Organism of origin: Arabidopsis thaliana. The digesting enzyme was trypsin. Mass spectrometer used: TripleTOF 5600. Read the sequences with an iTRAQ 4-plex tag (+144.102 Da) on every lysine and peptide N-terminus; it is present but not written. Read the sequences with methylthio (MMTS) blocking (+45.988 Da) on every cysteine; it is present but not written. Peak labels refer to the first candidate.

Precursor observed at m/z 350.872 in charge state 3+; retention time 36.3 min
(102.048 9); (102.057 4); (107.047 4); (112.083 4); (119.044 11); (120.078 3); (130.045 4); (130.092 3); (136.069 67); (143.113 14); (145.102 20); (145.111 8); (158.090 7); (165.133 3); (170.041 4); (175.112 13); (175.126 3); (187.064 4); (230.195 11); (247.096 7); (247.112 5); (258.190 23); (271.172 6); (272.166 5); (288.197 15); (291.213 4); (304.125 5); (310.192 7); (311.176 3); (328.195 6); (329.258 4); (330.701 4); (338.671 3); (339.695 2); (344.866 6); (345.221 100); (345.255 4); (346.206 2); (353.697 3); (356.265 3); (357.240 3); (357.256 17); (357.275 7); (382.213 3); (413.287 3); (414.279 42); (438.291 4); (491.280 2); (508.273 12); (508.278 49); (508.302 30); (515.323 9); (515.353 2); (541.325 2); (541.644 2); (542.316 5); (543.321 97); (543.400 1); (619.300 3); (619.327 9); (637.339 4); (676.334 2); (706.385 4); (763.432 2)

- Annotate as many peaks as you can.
  m/z 288.20: y2
m/z 345.22: y3
m/z 508.28: y4
m/z 637.34: y5
m/z 258.19: b1
m/z 357.26: b2
m/z 414.28: b3
m/z 543.32: b4
m/z 706.39: b5
m/z 158.09: y1-NH3
m/z 271.17: y2-NH3
m/z 328.20: y3-NH3
m/z 619.33: y5-H2O
m/z 676.33: y6-H2O
m/z 338.67: y6-H2O²⁺
m/z 230.20: a1
m/z 329.26: a2
m/z 515.32: a4
m/z 344.87: precursor-H2O³⁺

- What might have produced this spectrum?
  LVGEYGLR [secure]